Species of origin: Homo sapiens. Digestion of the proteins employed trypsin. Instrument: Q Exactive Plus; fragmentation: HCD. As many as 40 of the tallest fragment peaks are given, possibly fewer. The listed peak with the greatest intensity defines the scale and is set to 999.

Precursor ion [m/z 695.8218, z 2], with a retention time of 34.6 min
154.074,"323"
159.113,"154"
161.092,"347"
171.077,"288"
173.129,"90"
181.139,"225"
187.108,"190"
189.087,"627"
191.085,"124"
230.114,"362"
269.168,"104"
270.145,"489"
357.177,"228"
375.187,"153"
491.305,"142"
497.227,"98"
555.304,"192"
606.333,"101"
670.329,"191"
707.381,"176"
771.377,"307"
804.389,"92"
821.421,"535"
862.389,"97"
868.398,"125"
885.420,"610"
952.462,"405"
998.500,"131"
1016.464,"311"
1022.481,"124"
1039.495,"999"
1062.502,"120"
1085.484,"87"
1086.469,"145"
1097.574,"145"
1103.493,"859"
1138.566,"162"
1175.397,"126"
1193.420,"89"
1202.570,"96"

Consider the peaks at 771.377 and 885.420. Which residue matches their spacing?
Difference 114.043, in line with asparagine (N) (residue mass 114.043).

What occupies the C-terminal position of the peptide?
R, arginine.

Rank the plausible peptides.
TSVSMNTDNLM[Oxidation]R[Label:13C(6)] [very high, 99%]

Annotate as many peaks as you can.
int(SV-CO)	159.113
a2	161.092
b2-H2O	171.077
y1	181.139
int(SV)	187.108
b2	189.087
b3-H2O	270.145
b4-H2O	357.177
b4	375.187
y4-CH4SO	491.305
y4	555.304
y5-CH4SO	606.333
y5	670.329
y6-CH4SO	707.381
y6	771.377
y7-CH4SO	821.421
y7-NH3	868.398
y7	885.420
y8-CH4SO	952.462
y8	1016.464
y9-CH4SO	1039.495
y9-H2O	1085.484
y9-NH3	1086.469
y9	1103.493
y10-CH4SO	1138.566
y10	1202.570

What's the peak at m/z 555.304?
The ion observed at m/z 555.304 is y4. It represents the last 4 residues (NLMR), charge 1+.